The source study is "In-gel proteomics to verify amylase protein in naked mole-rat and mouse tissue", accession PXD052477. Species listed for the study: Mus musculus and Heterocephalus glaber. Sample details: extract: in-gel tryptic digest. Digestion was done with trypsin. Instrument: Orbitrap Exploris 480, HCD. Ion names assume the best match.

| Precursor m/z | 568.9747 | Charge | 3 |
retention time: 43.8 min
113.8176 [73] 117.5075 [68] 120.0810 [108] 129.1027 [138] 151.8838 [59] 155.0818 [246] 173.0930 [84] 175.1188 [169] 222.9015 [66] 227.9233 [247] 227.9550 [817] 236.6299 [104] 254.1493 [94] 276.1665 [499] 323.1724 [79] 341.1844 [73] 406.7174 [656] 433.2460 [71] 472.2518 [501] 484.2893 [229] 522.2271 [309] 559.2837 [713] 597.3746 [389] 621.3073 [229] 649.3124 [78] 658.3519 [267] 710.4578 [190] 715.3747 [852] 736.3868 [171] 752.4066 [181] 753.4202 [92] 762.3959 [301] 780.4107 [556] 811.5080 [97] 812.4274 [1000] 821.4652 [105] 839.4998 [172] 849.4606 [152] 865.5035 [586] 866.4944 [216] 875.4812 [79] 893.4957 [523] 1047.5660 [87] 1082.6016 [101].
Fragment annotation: y1 +R at 175.1188, y4 +PAE at 472.2518, y4²⁺ at 236.6299, y5 +S at 559.2837, y6 +V at 658.3519, y7 +G at 715.3747, y8 +P at 812.4274, y8²⁺ at 406.7174, b6 at 780.4107, b7 +L at 893.4957, b9 +PG at 1047.5660, b6-H2O at 762.3959, b7-H2O at 875.4812, a6 at 752.4066, internal-PG at 155.0818, internal-PGV at 254.1493, internal-PGVS at 341.1844, immonium F at 120.0810
Leading candidate: IFRDFTLPGVSPAER 0.99
Monoisotopic mass: 1703.8995 Da; Precursor error: +1.6 ppm; Bonds covered: 7 of 14; Precursor neutral mass: 1703.902 Da; Order not shown by the fragments: I1-T6, P12-E14